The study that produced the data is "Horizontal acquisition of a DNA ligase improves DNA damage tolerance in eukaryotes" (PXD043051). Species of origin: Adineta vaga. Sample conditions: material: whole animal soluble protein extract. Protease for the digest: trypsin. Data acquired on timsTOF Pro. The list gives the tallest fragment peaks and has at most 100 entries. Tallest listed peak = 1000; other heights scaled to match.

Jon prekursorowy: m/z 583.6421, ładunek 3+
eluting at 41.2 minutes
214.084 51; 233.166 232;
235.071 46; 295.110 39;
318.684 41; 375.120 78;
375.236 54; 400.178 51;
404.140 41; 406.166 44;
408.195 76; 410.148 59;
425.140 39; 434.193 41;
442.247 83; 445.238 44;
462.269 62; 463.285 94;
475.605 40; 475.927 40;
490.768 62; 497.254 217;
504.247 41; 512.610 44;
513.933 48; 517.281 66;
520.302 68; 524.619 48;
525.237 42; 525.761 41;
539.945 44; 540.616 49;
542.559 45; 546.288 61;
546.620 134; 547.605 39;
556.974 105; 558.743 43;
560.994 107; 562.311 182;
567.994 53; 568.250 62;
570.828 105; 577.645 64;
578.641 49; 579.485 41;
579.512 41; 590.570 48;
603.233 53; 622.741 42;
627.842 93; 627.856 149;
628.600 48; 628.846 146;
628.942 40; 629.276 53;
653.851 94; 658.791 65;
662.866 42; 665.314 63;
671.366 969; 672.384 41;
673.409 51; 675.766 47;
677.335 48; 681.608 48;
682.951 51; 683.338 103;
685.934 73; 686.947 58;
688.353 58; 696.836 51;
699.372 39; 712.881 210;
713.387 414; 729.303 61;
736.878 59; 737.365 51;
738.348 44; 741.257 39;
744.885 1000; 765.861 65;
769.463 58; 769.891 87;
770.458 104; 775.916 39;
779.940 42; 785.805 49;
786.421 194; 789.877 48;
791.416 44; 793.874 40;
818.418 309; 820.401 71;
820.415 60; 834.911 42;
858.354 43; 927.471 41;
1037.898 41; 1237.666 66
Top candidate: LFM(+15.99)SNTNRPPLSLSR
Posterior probability: 0.99
Chemical formula: C75H125N23O23S
Precursor error: +0.3 ppm
Share of listed intensity explained: 43%
Backbone bonds with an ion: 10 of 14
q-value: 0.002
Stretches of unproven order: P9-L11, L13-R15
Ion assignments: 375.236 y3, 462.269 y4, 769.463 y7, 463.285 y8^2, 520.302 y9^2, 570.828 y10^2, 627.856 y11^2, 671.366 y12^2, 744.885 y13^2, 818.418 y14^2, 408.195 b3, 445.238 y4-NH3, 562.311 y10-NH3^2, 1237.666 y11-NH3, 712.881 y13-CH4SO^2, 786.421 y14-CH4SO^2, 233.166 a2, 577.645 prec-H2O^3